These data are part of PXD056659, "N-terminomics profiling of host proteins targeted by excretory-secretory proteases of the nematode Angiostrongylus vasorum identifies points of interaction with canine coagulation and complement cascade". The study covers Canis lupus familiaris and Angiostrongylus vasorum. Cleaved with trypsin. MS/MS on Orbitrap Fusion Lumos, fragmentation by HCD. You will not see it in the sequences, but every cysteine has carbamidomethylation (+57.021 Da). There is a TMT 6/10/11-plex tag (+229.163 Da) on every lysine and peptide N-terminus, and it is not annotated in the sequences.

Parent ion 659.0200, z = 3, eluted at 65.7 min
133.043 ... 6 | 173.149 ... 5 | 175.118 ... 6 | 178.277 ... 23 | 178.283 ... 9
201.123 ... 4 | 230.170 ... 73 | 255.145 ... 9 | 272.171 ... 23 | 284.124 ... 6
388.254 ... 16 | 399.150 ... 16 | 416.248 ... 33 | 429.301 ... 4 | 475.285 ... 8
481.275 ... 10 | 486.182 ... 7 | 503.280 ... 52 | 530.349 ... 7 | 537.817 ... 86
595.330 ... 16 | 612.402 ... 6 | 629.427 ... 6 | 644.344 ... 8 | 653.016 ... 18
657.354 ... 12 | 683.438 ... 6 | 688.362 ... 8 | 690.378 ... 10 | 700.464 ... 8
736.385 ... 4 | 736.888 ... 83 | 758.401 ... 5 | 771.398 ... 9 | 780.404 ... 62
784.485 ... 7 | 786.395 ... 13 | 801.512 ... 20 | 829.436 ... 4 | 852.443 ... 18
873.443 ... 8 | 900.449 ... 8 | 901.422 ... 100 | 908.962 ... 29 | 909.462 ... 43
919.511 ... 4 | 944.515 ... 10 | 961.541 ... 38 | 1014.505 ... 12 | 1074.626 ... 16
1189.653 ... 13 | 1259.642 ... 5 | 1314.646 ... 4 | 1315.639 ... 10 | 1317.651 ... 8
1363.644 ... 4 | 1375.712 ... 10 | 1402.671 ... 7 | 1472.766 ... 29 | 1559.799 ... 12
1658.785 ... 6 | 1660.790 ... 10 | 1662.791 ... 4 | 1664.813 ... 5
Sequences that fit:
1. WSPGEDICTAKPR [firm]
PTMs: only the fixed ones; Molecular formula: C81[13C]8H141N21[15N]2O25S; Calculated monoisotopic mass: 1974.0399 Da; Backbone bonds with an ion: 12 of 12; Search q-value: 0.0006; Termini: one end was not made by the enzyme
Marked peaks: 133.04 (imm. C(cam)); 175.12 (y(1)); 230.17 (tag ion); 255.15 (y(2)-NH3); 272.17 (y(2)); 284.12 (internal PGE); 388.25 (a(1)); 399.15 (internal PGED); 416.25 (b(1)); 429.30 (internal AK); 475.29 (a(2)); 481.28 (y(6)++); 503.28 (b(2)); 530.35 (internal TAK); 537.82 (y(7)++); 595.33 (y(8)++); 612.40 (y(3)-NH3); 629.43 (y(3)); 653.02 (parent-H2O+++); 657.35 (b(4)); 683.44 (y(4)-NH3); 688.36 (y(10)++); 690.38 (internal CTAK); 700.46 (y(4)); 736.89 (y(11)++); 758.40 (a(5)); 771.40 (y(12)-H2O++); 780.40 (y(12)++); 784.49 (y(5)-NH3); 786.40 (b(5)); 801.51 (y(5)); 852.44 (b(11)++); 901.42 (b(6)); 944.52 (y(6)-NH3); 961.54 (y(6)); 1014.51 (b(7)); 1074.63 (y(7)); 1189.65 (y(8)); 1375.71 (y(10)); 1472.77 (y(11)); 1559.80 (y(12))